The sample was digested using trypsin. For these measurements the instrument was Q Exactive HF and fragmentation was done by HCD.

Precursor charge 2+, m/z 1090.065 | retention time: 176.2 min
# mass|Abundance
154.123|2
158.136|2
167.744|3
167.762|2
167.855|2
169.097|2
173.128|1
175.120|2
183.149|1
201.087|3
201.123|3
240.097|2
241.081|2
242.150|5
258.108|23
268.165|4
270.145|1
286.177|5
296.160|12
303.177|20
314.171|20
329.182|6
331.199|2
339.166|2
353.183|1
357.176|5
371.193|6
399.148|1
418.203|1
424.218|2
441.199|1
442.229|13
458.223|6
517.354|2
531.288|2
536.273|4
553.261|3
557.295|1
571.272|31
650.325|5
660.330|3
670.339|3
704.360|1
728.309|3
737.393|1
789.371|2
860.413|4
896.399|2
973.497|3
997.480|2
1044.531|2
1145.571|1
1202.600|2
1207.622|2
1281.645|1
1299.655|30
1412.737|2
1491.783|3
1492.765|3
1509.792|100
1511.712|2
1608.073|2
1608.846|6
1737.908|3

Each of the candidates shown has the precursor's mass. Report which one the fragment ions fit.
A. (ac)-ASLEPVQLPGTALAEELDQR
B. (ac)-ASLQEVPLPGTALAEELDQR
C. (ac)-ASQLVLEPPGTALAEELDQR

(ac)-ASLQEVPLPGTALAEELDQR, option B. For the b and y ions, the match counts are 16 for A, 22 for B and 16 for C.

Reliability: high, 99%
Matched peaks: 173.128 is int. SL-CO, 175.120 is y1, 201.087 is b2, 201.123 is int. SL, 240.097 is int. QE-H2O, 242.150 is int. LQ, 258.108 is int. QE, 268.165 is int. LPG, 286.177 is a3, 296.160 is b3-H2O, 303.177 is y2, 314.171 is b3, 329.182 is int. SLQ, 339.166 is int. QEV-H2O, 353.183 is int. LQE-H2O, 357.176 is int. QEV, 371.193 is int. LQE, 418.203 is y3, 424.218 is b4-H2O, 442.229 is b4, 458.223 is int. SLQE, 531.288 is y4, 553.261 is b5-H2O, 571.272 is b5, 650.325 is y12++, 660.330 is y5, 670.339 is b6, 789.371 is y6, 860.413 is y7, 973.497 is y8, 1044.531 is y9, 1145.571 is y10, 1202.600 is y11, 1281.645 is y12-H2O, 1299.655 is y12, 1412.737 is y13, 1491.783 is y14-H2O, 1492.765 is y14-NH3, 1509.792 is y14, 1608.846 is y15, 1737.908 is y16